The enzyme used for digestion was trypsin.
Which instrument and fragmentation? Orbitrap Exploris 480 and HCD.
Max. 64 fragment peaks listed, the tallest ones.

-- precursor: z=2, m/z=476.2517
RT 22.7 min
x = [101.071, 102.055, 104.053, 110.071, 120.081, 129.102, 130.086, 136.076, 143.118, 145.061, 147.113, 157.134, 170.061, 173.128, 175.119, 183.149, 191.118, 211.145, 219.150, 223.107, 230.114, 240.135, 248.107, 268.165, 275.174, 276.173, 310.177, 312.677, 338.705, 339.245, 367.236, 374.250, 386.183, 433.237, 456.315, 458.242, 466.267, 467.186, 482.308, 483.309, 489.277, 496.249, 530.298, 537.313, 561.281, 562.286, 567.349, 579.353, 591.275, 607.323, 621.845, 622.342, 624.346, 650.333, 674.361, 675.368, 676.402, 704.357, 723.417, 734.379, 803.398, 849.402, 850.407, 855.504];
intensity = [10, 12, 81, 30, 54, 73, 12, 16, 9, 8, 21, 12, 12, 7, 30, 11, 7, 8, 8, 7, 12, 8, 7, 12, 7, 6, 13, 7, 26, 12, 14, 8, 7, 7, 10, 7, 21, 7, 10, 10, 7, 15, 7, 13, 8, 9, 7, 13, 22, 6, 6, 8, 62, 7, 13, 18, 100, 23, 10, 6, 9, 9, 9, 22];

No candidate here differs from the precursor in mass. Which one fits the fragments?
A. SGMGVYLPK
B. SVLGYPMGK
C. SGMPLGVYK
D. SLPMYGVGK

Candidate C. b and y ions matched in the spectrum: 4 for A, 1 for B, 7 for C and 1 for D.

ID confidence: confident, 99%
Assigned peaks: 676.402 = y6 | 104.053 = Imm-M | 129.102 = y1-H2O | 338.705 = y6 2+ | 147.113 = y1 | 466.267 = y4 | 136.076 = Imm-Y | 367.236 = internal PLGV | 579.353 = y5 | 310.177 = y2 | 130.086 = y1-NH3 | 268.165 = internal PLG | 145.061 = b2 | 530.298 = internal PLGVY | 248.107 = a3